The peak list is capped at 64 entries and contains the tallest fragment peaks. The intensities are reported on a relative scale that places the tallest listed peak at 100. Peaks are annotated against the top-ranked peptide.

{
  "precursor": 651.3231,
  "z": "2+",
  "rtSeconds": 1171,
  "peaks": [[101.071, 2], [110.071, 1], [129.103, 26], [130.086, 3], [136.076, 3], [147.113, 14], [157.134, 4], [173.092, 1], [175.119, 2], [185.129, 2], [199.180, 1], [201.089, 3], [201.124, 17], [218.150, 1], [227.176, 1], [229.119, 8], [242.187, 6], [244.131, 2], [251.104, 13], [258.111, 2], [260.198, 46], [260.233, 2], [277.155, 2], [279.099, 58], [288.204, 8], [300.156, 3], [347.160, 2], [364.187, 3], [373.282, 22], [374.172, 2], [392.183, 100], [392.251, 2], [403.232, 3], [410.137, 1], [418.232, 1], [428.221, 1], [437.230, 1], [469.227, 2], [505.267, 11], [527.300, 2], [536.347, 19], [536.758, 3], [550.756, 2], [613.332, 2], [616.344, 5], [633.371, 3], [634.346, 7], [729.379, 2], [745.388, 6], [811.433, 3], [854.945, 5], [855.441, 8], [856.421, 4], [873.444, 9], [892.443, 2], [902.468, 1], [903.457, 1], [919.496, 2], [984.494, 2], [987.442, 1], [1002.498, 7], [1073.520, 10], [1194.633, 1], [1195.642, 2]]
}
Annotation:
175.119  y1
288.204  y2
403.232  y3
616.344  y5
745.388  y6
873.444  y7
437.230  y7²⁺
1002.498  y8
1073.520  y9
229.119  b2
300.156  b3
364.187  y6-H2O²⁺
855.441  y7-H2O
856.421  y7-NH3
428.221  y7-H2O²⁺
201.124  a2
101.071  imm. Q
Suggested sequence: DIAEQENVDIR
Reliability: 0.99
Other candidates: none
Modifications: none
Formula: C53H88N16O22
Theoretical neutral mass: 1300.6259 Da
Protein: Translation initiation factor IF-2 (infB, Q72ER1)
Organism: Nitratidesulfovibrio vulgaris
Precursor neutral mass: 1300.632 Da

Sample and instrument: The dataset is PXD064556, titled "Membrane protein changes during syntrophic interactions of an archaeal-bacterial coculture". The study's record names Nitratidesulfovibrio vulgaris str. Hildenborough and Methanococcus maripaludis S2. The sample: material: whole cells; medium: CCMA medium, anaerobic, 37 °C; time: stationary phase. Enzyme: trypsin. The spectra come from Orbitrap Exploris 480, and fragmentation was by HCD.